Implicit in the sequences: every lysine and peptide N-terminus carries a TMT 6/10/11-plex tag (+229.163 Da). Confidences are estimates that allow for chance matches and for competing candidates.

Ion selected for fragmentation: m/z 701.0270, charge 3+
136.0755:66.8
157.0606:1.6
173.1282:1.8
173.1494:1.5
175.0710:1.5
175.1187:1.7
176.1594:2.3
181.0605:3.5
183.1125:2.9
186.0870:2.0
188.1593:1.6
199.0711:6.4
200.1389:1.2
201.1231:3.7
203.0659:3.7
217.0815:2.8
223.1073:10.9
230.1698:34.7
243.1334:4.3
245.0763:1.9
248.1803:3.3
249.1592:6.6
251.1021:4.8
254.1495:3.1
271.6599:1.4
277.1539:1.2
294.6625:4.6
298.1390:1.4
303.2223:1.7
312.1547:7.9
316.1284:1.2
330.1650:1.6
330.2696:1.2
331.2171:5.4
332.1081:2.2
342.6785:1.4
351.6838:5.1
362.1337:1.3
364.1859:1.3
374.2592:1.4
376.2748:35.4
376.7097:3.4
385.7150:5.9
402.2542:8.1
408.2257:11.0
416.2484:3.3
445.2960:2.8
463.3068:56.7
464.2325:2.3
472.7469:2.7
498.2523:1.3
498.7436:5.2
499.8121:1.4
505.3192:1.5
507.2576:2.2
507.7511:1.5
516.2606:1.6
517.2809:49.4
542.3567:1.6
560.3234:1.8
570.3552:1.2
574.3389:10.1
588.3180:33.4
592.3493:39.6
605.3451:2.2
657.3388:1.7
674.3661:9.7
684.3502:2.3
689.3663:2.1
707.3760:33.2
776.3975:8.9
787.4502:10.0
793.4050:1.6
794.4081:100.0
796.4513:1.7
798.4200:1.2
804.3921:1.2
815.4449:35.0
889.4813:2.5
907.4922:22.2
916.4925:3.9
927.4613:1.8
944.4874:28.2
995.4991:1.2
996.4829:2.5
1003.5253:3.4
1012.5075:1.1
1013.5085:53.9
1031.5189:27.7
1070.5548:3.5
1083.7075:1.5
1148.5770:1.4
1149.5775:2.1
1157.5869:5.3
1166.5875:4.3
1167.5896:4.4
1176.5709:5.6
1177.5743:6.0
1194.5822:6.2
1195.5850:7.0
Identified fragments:
376.2748	y(1) +K
463.3068	y(2) +S
592.3493	y(3) +E
707.3760	y(4) +D
794.4081	y(5) +S
907.4922	y(6) +I
1070.5548	y(7) +Y
1157.5869	y(8) +S
331.2171	b(1) +T
402.2542	b(2) +A
517.2809	b(3) +D
588.3180	b(4) +A
815.4449	b(6) +NL
944.4874	b(7) +E
1031.5189	b(8) +S
1194.5822	b(9) +Y
445.2960	y(2)-18
574.3389	y(3)-18
689.3663	y(4)-18
776.3975	y(5)-18
889.4813	y(6)-18
684.3502	b(5)-18
798.4200	b(6)-17
927.4613	b(7)-17
1013.5085	b(8)-18
1176.5709	b(9)-18
303.2223	a(1)
374.2592	a(2)
560.3234	a(4)
787.4502	a(6)
916.4925	a(7)
1003.5253	a(8)
1166.5875	a(9)
173.1282	internal IS-28
175.0710	internal SD-28
183.1125	internal IS-18
186.0870	internal AN
199.0711	internal ES-18
201.1231	internal IS
203.0659	internal SD
217.0815	internal ES
223.1073	internal SY-28
243.1334	internal LE
245.0763	internal DE
249.1592	internal YI-28
251.1021	internal SY
277.1539	internal YI
312.1547	internal LES-18
330.1650	internal LES
332.1081	internal SDE
364.1859	internal SYI
136.0755	Y immonium
230.1698	whole tag
1167.5896	a(9) isotope
1177.5743	b(9)-18 isotope
1195.5850	b(9) isotope
Suggested sequence: TADANLESYISDESK
P(correct): 0.99
Other possibilities: nothing close
Mods: only the fixed ones | Precursor mass error: -1.7 ppm | Intensity explained: 88% | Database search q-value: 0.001 | Neutral mass: 2100.059 Da

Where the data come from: The sample was obtained from Drosophila melanogaster. Experimental condition: run type: fraction series; strain: w1118; material: thorax (skeletal muscle), male; mixed conditions: age 1 week and 8 weeks; fraction: 3. Protease used: trypsin. Precursors were fragmented using HCD; instrument: Orbitrap Fusion.